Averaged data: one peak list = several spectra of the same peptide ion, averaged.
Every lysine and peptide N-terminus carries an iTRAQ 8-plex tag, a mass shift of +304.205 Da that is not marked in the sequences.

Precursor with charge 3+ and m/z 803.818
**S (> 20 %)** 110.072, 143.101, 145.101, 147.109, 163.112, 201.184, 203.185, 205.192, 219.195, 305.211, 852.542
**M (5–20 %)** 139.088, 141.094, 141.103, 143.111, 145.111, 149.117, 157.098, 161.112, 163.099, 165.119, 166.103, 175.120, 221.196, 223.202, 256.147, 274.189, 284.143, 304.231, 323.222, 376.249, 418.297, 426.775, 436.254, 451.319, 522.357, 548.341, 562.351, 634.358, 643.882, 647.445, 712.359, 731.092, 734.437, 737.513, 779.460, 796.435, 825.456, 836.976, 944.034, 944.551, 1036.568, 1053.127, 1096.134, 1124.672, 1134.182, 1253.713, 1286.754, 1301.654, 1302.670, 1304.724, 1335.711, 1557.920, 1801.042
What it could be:
  KN[+0.9840]GTLPWLRPDAK | 0.99
Elemental formula: C89[13C]21H181N28[15N]3O28; Calculated monoisotopic mass: 2408.4308 Da; Share of listed intensity explained: 21%; Backbone bonds with an ion: 6 of 12; Protein: S-adenosylmethionine synthase (metK, P0A817)
Assignments:
- tag ion, 305.211
- b2 2+, 426.775
- y1, 451.319
- y2, 522.357
- b5 2+, 562.351
- y8 2+, 643.882
- y4, 734.437
- b1, 737.513
- y11 2+, 779.460
- y12 2+, 836.976
- b2, 852.542
- b11 2+, 944.551
- y8, 1286.754
- y11, 1557.920

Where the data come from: Source species: Escherichia coli. Fragmented by HCD.